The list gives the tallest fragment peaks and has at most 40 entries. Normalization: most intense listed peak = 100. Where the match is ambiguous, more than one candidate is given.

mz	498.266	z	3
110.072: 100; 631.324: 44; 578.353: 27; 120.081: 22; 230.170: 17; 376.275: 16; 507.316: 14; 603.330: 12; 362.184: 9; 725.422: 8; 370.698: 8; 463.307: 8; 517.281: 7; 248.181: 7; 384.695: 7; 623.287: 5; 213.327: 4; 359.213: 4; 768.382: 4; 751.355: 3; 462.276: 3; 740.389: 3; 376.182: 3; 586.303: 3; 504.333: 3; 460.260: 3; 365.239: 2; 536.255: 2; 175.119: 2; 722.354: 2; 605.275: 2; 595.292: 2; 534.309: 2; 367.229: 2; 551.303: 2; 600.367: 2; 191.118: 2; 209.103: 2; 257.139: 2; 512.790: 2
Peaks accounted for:
m/z 376.275: y_1 +K[TMT6plex]
m/z 507.316: y_2 +M
m/z 578.353: y_3 +A
m/z 725.422: y_4 +F
m/z 359.213: b_1 +[TMT6plex]-E
m/z 460.260: b_2 +T
m/z 517.281: b_3 +G
m/z 631.324: b_4 +N
m/z 768.382: b_5 +H
m/z 384.695: b_5^2
m/z 751.355: b_5-NH3
m/z 376.182: b_5-NH3^2
m/z 603.330: a_4
m/z 740.389: a_5
m/z 110.072: immonium H
m/z 120.081: immonium F
m/z 230.170: intact tag
Suggested sequence: [TMT6plex]-ETGNHFAMK[TMT6plex] [0.99]
Formula: C60[13C]8H107N15[15N]2O18S
Theoretical neutral mass: 1491.7910 Da
Backbone bonds with an ion: 8 of 8
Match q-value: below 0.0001
Taxon: Equus caballus
Neutral mass: 1491.776 Da

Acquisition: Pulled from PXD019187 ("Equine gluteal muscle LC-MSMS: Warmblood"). Derived from Equus caballus. The digesting enzyme was trypsin. MS used: Q Exactive HF.